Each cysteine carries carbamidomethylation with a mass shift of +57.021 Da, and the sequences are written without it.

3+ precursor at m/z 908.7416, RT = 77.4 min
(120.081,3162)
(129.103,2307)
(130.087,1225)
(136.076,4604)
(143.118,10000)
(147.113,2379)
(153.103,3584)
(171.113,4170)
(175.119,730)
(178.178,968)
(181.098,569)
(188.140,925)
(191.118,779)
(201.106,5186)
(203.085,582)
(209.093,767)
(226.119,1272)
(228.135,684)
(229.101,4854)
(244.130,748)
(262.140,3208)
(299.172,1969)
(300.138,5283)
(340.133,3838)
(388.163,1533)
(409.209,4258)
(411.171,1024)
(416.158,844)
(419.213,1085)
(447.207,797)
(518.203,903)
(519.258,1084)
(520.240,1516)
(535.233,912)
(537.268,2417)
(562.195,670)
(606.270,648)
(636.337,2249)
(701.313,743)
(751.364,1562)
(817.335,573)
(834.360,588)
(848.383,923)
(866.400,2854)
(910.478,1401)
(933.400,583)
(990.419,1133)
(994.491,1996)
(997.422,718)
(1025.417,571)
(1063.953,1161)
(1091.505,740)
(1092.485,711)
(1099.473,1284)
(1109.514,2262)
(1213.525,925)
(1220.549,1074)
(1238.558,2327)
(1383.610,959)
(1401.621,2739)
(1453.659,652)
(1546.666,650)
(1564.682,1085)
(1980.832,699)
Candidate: GLQPMAFND(-h2o)GFYYEDKDDVQFDK
Match confidence: probable, 85%
Molecular formula: C124H170N28O40S; Explained intensity: 80%; Measured neutral mass: 2723.203 Da; Order not shown by the fragments: G1-L2, P4-M5, D9-F11, K16-D17
Assigned peaks: y(1) at 147.113, y(2) at 262.140, y(3) at 409.209, y(4) at 537.268, y(5) at 636.337, y(6) at 751.364, y(8) at 994.491, y(9) at 1109.514, y(10) at 1238.558, y(11) at 1401.621, y(11)(2+) at 701.313, y(12) at 1564.682, y(15)(2+) at 933.400, y(16)(2+) at 990.419, y(17)(2+) at 1063.953, y(18)(2+) at 1099.473, y(20)(2+) at 1213.525, b(2) at 171.113, b(3) at 299.172, y(1)-H2O at 129.103, y(1)-NH3 at 130.087, y(2)-H2O at 244.130, y(4)-H2O at 519.258, y(4)-NH3 at 520.240, y(7)-H2O at 848.383, y(9)-H2O at 1091.505, y(9)-NH3 at 1092.485, y(10)-H2O at 1220.549, y(11)-H2O at 1383.610, y(12)-H2O at 1546.666, b(2)-H2O at 153.103, a(2) at 143.118, int PM-CO at 201.106, int MA at 203.085, int QP at 226.119, int VQ at 228.135, int PM at 229.101, int PMA at 300.138, int FND(-h2o)G at 416.158, int PMAF at 447.207, imm(F) at 120.081, imm(Y) at 136.076

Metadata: Digestion enzyme: trypsin. Recorded with HCD fragmentation (instrument: Orbitrap Fusion Lumos).